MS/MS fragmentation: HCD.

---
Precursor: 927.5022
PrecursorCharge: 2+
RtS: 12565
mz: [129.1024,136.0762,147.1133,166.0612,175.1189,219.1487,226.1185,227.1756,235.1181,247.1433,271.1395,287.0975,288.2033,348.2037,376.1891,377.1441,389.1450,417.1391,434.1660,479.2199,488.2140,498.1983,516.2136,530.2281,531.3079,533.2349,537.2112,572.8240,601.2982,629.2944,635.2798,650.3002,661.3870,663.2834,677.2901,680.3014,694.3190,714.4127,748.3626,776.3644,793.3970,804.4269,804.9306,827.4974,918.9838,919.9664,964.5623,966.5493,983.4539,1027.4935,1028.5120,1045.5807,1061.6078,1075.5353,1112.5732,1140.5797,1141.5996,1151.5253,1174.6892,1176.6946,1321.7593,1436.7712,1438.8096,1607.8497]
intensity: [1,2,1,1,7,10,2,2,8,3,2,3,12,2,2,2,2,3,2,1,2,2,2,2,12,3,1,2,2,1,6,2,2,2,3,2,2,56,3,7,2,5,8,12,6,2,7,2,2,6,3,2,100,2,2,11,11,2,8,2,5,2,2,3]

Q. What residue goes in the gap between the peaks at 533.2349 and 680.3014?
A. Spacing 147.0665 -> phenylalanine (F), residue mass 147.0684.

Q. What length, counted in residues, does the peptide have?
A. Its length is 16 residues.

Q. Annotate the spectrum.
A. 175.1189 y1, 288.2033 y2, 714.4127 y6, 827.4974 y7, 964.5623 y8, 1061.6078 y9, 531.3079 y9++, 1174.6892 y10, 1321.7593 y11, 661.3870 y11++, 1436.7712 y12, 1607.8497 y14, 804.4269 y14++, 247.1433 b2, 533.2349 b5, 680.3014 b6, 1027.4935 b9, 1140.5797 b10, 516.2136 b5-NH3, 776.3644 b7-NH3, 219.1487 a2, 918.9838 p-NH3++, 235.1181 internal PH, 271.1395 internal VGN, 287.0975 internal GND, 348.2037 internal LPH, 377.1441 internal NDF, 434.1660 internal GNDF, 804.9306 y14++ iso1

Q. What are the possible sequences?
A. FVGNDFLPHLPSLEIR 99%

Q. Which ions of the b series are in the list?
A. b2, b5, b6, b9 and b10.

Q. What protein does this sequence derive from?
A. 5'-3' exoribonuclease 2 (XRN2, Q9H0D6), residues 341 to 356.

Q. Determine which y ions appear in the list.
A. y1, y2, y6, y7, y8, y9, y10, y11, y12 and y14.